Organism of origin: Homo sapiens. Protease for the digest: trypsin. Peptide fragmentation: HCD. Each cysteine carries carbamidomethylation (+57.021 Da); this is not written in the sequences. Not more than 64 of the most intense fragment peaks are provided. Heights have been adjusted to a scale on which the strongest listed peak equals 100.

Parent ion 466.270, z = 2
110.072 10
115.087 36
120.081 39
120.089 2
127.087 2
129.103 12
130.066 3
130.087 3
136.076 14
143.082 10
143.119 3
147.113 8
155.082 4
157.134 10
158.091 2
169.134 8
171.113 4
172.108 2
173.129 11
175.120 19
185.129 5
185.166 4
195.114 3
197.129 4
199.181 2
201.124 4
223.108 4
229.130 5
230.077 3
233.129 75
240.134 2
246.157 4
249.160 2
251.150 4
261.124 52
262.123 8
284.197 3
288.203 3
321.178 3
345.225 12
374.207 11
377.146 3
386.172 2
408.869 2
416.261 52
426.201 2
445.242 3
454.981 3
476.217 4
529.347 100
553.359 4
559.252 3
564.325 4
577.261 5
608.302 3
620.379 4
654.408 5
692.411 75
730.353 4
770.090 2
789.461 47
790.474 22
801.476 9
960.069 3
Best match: [Carbamyl]-VPYLAVAR
Confidence: 0.90
Modified residues: carbamylation on the N-terminus
Elemental formula: C43H70N12O11
Calculated mass: 930.5287 Da
Share of listed intensity explained: 70%
Order not fixed by the main ion series: none
Fragment assignments: 115.087 = a1, 136.076 = immonium Y, 143.082 = b1, 143.119 = int. AV-CO, 157.134 = int. LA-CO, 158.091 = y1-NH3, 171.113 = int. AV, 175.120 = y1, 185.129 = int. LA, 229.130 = y2-NH3, 233.129 = int. PY-CO, 240.134 = b2, 246.157 = y2, 261.124 = int. PY, 284.197 = int. LAV, 345.225 = y3, 374.207 = int. PYL, 416.261 = y4, 445.242 = int. PYLA, 529.347 = y5, 692.411 = y6, 789.461 = y7